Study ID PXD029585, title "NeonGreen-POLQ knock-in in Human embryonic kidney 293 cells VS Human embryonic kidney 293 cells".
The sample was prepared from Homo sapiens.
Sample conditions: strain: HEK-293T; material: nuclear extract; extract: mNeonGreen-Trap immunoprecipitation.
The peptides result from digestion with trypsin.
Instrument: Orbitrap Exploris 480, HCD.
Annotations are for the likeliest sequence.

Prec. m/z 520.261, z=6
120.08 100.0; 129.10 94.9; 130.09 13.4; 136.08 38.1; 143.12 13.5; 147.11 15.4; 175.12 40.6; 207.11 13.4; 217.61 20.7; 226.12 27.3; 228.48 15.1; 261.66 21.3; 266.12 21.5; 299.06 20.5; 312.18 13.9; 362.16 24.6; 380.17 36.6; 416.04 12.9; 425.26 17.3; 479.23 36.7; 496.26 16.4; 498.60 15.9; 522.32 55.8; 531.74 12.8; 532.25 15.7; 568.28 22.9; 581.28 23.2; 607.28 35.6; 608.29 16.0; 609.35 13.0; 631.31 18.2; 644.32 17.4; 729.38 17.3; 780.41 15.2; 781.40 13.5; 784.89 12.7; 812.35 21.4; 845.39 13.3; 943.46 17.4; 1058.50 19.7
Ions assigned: 175.12 y1 | 312.18 y2 | 425.26 y3 | 522.32 y4 | 261.66 y4^2+ | 609.35 y5 | 780.41 y7 | 943.46 y8 | 1058.50 y9 | 729.38 y13^2+ | 266.12 b2 | 380.17 b3 | 479.23 b4 | 607.28 b5 | 644.32 b11^2+ | 784.89 y14-NH3^2+ | 362.16 b3-H2O | 568.28 int(PREGQ) | 136.08 imm(Y)
ID: HQNVQLPREGQEDQGLTKDYGNSPLHR - 99%
Chemical formula: C131H206N44O45; Calculated mass: 3115.5184 Da; Matched intensity: 48%; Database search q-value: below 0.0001; Protein match: Polypyrimidine tract-binding protein 1 (PTBP1, P26599); Position in protein: 437-463; Species: Homo sapiens; Observed mass: 3115.522 Da; Order not fixed by the main ion series: H1-Q2, L6-Q11, E12-Q14, G15-K18, G21-N22